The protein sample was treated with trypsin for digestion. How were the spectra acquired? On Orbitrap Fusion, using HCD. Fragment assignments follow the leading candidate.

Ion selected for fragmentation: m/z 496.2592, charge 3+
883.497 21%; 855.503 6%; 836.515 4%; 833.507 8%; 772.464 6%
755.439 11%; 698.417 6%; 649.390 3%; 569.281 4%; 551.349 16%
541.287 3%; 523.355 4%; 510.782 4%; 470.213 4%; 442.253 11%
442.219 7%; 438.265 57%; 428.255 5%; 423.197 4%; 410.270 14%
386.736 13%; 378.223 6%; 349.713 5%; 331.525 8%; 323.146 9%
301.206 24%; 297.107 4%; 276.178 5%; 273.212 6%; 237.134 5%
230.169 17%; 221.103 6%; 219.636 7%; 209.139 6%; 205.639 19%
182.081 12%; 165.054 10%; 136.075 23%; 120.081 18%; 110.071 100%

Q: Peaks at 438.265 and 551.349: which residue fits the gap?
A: Observed 113.084, residue mass 113.084, matched to leucine or isoleucine (L/I).

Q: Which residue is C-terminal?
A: Tyrosine (Y)

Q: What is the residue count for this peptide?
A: 11 amino acid residues.

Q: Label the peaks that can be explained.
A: 110.071 H immonium, 120.081 F immonium, 136.075 Y immonium, 182.081 y1, 209.139 int(HV-CO), 219.636 b2^2, 230.169 intact tag, 237.134 int(HV), 273.212 a1, 276.178 b3^2, 297.107 y2, 301.206 b1, 323.146 int(GQH), 349.713 b4^2, 378.223 b5^2, 410.270 a2, 423.197 int(HVAD), 438.265 b2, 442.253 b6^2, 470.213 int(FGQH), 510.782 b7^2, 523.355 a3, 551.349 b3, 698.417 b4, 755.439 b5, 855.503 a6, 883.497 b6

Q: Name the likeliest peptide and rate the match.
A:
#1 (+229.16)-AHIFGQHVADY: 0.99

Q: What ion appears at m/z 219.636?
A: m/z 219.636 is identified as b2^2, representing the first 2 residues (AH), charge 2+.

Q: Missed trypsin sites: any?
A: None were missed.

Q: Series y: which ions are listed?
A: y1 and y2.